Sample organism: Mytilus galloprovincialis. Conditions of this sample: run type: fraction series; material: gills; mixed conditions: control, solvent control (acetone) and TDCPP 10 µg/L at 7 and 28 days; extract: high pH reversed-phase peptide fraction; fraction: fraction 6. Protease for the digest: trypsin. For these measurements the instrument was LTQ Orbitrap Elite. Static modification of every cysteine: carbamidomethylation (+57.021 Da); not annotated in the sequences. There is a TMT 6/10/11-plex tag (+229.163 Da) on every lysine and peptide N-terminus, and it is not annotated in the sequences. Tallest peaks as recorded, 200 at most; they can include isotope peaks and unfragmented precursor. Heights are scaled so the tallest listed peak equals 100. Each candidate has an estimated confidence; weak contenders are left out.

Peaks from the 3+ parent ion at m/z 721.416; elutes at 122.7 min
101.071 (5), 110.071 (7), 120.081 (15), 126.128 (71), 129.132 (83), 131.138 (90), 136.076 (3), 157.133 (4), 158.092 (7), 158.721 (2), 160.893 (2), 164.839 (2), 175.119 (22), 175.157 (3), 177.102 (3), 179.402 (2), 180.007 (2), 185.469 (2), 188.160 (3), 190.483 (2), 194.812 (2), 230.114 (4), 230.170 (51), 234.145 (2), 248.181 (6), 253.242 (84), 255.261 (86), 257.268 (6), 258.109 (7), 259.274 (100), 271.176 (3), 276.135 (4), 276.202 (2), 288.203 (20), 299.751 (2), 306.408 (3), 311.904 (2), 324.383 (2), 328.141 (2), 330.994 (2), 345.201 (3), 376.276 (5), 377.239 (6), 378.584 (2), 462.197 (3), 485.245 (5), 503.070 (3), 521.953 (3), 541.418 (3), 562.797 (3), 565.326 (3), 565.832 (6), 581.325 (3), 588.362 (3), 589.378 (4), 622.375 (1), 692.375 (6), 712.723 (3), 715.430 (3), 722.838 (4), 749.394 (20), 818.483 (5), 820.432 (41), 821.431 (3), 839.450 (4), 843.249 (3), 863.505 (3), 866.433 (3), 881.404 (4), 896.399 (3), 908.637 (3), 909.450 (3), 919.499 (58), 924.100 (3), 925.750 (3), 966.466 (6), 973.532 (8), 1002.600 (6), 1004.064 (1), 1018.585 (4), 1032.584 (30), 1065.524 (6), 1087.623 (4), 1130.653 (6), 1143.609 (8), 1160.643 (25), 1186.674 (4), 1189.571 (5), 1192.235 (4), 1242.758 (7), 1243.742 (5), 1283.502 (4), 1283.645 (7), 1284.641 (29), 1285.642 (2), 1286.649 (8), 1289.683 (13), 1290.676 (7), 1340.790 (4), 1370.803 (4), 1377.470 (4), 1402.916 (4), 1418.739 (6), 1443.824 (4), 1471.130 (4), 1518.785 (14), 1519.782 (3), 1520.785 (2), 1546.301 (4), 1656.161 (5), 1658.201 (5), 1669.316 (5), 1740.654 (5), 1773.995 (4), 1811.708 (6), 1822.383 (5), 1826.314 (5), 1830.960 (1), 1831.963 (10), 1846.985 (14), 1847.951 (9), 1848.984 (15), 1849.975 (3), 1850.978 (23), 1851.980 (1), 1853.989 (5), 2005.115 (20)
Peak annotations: 175.119 -> y1; 288.203 -> y2; 692.375 -> y5; 749.394 -> y6; 820.432 -> y7; 919.499 -> y8; 1032.584 -> y9; 1160.643 -> y10; 1289.683 -> y11; 1518.785 -> y13; 1002.600 -> b5; 1130.653 -> b6; 565.832 -> b6++; 1243.742 -> b7; 622.375 -> b7++; 158.092 -> y1-NH3; 271.176 -> y2-NH3; 1143.609 -> y10-NH3; 276.135 -> internal AGF; 462.197 -> internal GFQE; 101.071 -> imm(Q); 120.081 -> imm(F); 230.170 -> whole tag; 126.128 -> reporter; 129.132 -> reporter; 131.138 -> reporter; 821.431 -> y7 M+1; 1290.676 -> y11 M+1; 1519.782 -> y13 M+1; 1520.785 -> y13 M+2
Assignment: GKTQEQIVAGFQELR (almost certain)
Chemical formula: C90[13C]8H162N24[15N]2O28
Monoisotopic mass: 2161.2261 Da
Bonds covered: 10 of 14
Protein: Prefoldin subunit 2 (MGAL_10B003478, A0A8B6BNH3)
Measured neutral mass: 2161.226 Da
Order taken from the database: G1-K2, T3-Q4, F11-E13